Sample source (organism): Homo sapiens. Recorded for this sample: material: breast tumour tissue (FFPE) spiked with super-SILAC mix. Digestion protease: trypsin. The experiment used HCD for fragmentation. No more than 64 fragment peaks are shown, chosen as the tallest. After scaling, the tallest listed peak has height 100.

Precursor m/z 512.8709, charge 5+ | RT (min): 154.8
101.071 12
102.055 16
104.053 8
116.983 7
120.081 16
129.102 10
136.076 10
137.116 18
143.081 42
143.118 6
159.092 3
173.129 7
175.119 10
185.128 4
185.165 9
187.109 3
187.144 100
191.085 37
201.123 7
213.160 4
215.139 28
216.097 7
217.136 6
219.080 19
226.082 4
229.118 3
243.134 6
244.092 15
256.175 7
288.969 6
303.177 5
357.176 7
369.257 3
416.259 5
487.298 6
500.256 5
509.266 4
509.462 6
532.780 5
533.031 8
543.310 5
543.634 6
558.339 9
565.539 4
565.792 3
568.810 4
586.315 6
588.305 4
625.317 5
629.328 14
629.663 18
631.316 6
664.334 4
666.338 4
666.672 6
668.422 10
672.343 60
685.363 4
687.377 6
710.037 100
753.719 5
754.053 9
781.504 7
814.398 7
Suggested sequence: TLSMIEEEIRAAQEREEELKR
Estimated confidence: 0.90
Modified residues: none | Molecular formula: C106H182N32O39S | Mass error: +8.5 ppm | Intensity explained: 65% | Bond coverage: 7 of 20 | Source protein: PALM2-AKAP2 fusion protein (PALM2AKAP2, Q9Y2D5) | Precursor neutral mass: 2559.318 Da | Residues the ladder does not order: T1-L2, E8-K20
Peak annotations: y17+++ = 710.04; a2 = 187.14; y16+++ = 672.34; internal AA = 143.08; internal SM-CO = 191.09; b2 = 215.14; internal SM = 219.08; y15+++ M+1 = 629.66; imm. E = 102.06; y15+++ = 629.33; imm. Q = 101.07; y1 = 175.12; y18+++ M+1 = 754.05; imm. M = 104.05; internal LS = 201.12; internal LS-CO = 173.13; parent-NH3^5 = 509.46; y14+++ = 586.32; internal IE = 243.13; y18+++ = 753.72; parent-H2O^5 = 509.27; b12-NH3++ = 664.33